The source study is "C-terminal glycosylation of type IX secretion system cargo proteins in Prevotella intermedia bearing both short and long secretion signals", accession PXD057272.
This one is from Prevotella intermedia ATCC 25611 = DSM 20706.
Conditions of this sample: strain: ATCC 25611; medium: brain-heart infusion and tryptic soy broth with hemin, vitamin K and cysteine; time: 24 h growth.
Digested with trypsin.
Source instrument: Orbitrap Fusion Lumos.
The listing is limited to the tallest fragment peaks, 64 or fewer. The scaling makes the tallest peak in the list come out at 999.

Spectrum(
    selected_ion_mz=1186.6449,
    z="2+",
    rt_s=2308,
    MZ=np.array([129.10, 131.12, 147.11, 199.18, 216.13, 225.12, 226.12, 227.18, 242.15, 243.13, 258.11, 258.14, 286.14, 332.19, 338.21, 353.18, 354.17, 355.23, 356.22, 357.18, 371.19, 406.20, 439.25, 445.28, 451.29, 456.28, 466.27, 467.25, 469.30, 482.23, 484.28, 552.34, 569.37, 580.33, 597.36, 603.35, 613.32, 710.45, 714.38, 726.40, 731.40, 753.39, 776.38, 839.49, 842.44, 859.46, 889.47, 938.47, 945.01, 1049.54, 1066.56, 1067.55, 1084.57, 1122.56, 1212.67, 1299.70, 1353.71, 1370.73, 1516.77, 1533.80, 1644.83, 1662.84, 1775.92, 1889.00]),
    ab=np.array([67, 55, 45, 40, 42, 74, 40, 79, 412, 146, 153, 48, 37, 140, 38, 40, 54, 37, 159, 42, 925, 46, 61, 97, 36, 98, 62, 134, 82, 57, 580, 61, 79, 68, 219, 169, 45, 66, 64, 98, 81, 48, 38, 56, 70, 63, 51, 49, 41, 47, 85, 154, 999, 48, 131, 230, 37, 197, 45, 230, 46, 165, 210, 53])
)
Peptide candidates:
  IQELILEYASKPQQQGTLGQK	99%
Modifications: none
Calculated mass: 2371.2747 Da
Error: +0.2 ppm
Explained intensity: 91%
Bonds covered: 16 of 20
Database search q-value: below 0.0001
Order not shown by the fragments: I1-Q2, P12-Q13, G16-T17, G19-Q20
Fragment ions: 1084.57 -> y10, 371.19 -> b3, 484.28 -> b4, 242.15 -> b2, 1299.70 -> y12, 1533.80 -> y14, 597.36 -> b5, 1775.92 -> y16, 1370.73 -> y13, 603.35 -> y6, 1662.84 -> y15, 356.22 -> internal ELI, 1067.55 -> y10-NH3, 258.11 -> internal QE, 243.13 -> internal EL, 332.19 -> y3, 467.25 -> b4-NH3, 1212.67 -> y11, 456.28 -> a4, 445.28 -> y4, 1066.56 -> y10-H2O, 469.30 -> internal ELIL, 731.40 -> y7, 569.37 -> a5, 227.18 -> internal LI, 225.12 -> b2-NH3, 842.44 -> y8-NH3, 580.33 -> b5-NH3, 129.10 -> y1-H2O, 710.45 -> b6, 714.38 -> y7-NH3, 859.46 -> y8, 466.27 -> b4-H2O, 482.23 -> internal PQQQ, 839.49 -> b7, 354.17 -> b3-NH3, 1889.00 -> y17, 258.14 -> y2-NH3, 406.20 -> internal LEY, 1644.83 -> y15-H2O, 1516.77 -> y14-NH3, 147.11 -> y1, 216.13 -> internal SK, 945.01 -> y17 2+, 353.18 -> b3-H2O, 226.12 -> internal PQ, 199.18 -> internal LI-CO, 338.21 -> internal ELI-H2O, 1353.71 -> y13-NH3